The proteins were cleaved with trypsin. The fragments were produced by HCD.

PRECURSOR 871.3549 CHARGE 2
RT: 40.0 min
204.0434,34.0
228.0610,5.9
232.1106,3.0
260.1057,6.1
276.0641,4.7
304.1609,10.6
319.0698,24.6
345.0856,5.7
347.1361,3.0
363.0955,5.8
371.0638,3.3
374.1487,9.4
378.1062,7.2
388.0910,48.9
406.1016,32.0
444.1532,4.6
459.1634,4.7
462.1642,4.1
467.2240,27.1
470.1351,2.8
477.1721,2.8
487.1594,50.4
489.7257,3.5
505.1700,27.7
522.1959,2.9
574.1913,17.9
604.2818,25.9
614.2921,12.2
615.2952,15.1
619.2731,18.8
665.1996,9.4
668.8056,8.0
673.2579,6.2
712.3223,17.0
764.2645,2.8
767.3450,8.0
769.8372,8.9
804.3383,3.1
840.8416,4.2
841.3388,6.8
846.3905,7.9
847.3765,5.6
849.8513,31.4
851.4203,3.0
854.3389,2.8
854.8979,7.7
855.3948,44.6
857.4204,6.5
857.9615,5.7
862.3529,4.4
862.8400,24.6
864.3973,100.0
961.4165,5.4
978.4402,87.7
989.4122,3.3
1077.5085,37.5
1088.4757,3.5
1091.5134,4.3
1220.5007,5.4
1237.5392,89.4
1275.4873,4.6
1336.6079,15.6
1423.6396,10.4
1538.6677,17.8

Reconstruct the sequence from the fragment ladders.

In neutral form, the 2+ precursor at m/z 871.3549 has a mass of 1740.695 Da.

Beginning at water plus a proton (19.018), read the y ions from the C-terminus:
y2 304.1609: +285.1431 = a gap that could be E + R, or V + W
y3 467.2240: +163.0631 = Y
y4 604.2818: +137.0578 = H
y5 767.3450: +163.0632 = Y
y6 864.3973: +97.0523 = P
y7 978.4402: +114.0429 = N
y8 1077.5085: +99.0683 = V
y9 1237.5392: +160.0307 = C(+57.02)
y10 1336.6079: +99.0687 = V
y11 1423.6396: +87.0317 = S
y12 1538.6677: +115.0281 = D
Last y -> MH+ (whole peptide): 203.03 = C(+57.02) with the terminal +43.01

b ladder, starting at 1.007 for a proton, read from the N-terminus:
b1 204.0434: +203.0361 = C(+57.02) with the terminal +43.01
b2 319.0698: +115.0264 = D
b3 406.1016: +87.0318 = S
b4 505.1700: +99.0684 = V
b5 665.1996: +160.0296 = C(+57.02)
b6 764.2645: +99.0649 = V
b 1275.4873: +511.2228 = unidentified residues
Last b ion to MH+ minus water: 448.20 = unidentified residues

Putting the steps together: (+43.01)-C(+57.02)DSVC(+57.02)VNPYHY{285.1431}. This is not a full sequence.

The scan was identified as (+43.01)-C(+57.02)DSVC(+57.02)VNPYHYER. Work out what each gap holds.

285.1431 Da is ER, whose residues add up to 285.144.
The peptide's calculated mass is 1740.698 Da.

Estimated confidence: firm
Fragment matches: 304.1609 y2, 467.2240 y3, 604.2818 y4, 767.3450 y5, 864.3973 y6, 978.4402 y7, 489.7257 y7++, 1077.5085 y8, 1237.5392 y9, 619.2731 y9++, 1336.6079 y10, 668.8056 y10++, 1423.6396 y11, 712.3223 y11++, 1538.6677 y12, 769.8372 y12++, 204.0434 b1, 319.0698 b2, 406.1016 b3, 505.1700 b4, 665.1996 b5, 764.2645 b6, 1275.4873 b10, 846.3905 y6-H2O, 847.3765 y6-NH3, 961.4165 y7-NH3, 388.0910 b3-H2O, 487.1594 b4-H2O, 378.1062 a3, 477.1721 a4, 862.3529 prec-H2O++, 862.8400 prec-NH3++, 232.1106 internal VC(+57.02)-CO, 260.1057 internal VC(+57.02), 347.1361 internal SVC(+57.02), 374.1487 internal C(+57.02)VN, 462.1642 internal DSVC(+57.02)